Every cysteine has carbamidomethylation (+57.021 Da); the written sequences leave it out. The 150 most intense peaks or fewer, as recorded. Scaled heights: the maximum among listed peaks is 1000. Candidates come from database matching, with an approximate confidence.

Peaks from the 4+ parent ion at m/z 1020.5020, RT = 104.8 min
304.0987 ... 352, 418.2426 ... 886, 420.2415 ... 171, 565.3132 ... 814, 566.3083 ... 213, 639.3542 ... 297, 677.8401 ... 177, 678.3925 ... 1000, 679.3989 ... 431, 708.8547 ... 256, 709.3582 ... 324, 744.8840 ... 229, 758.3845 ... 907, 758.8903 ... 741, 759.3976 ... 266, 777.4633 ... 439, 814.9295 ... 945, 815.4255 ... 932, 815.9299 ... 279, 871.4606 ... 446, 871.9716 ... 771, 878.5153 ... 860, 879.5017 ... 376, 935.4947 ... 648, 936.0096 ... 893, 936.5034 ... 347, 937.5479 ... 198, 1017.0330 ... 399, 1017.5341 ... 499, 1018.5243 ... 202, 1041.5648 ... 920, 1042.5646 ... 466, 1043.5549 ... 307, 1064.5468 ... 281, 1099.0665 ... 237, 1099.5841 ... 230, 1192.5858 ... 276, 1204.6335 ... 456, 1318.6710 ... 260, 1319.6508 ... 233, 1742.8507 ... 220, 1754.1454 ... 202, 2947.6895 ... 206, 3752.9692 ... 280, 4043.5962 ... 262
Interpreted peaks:
y4: 418.2426
y5 +F: 565.3132
y6 +L: 678.3925
y7 +V: 777.4633
y8 +T: 878.5153
y9 +Y: 1041.5648
y10 +Y: 1204.6335
y11 +N: 1318.6710
b5: 639.3542
b9: 1064.5468
b13++: 708.8547
b14++ +V: 758.3845
b15++ +L: 814.9295
b16++ +L: 871.4606
b17++ +Q: 935.4947
b18++ +Y: 1017.0330
b21++ +YGM: 1192.5858
y6 iso1: 679.3989
b13++ iso1: 709.3582
b14++ iso1: 758.8903
b14++ iso2: 759.3976
b15++ iso1: 815.4255
b15++ iso2: 815.9299
b18++ iso1: 1017.5341
y9 iso1: 1042.5646
Top candidate: AK(me3)NPWPNVDAHSGVLLQYYGMTEM(ox)NYYTVLFGVSR (0.65); alternatively AK(me3)NPWPNVDAHSGVLLQYYGM(ox)TEMNYYTVLFGVSR (0.15)

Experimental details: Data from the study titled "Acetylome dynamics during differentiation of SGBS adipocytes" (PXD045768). Organism(s): Homo sapiens. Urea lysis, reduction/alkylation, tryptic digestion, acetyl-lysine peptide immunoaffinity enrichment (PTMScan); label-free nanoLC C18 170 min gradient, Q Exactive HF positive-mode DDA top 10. The sample: strain: SGBS; material: differentiating adipocytes (cells); treatment: adipogenic differentiation; extract: acetyl-lysine immunoaffinity enriched peptides. Enzyme used for proteolysis: trypsin. The mass spectrometer used for acquisition was Q Exactive HF.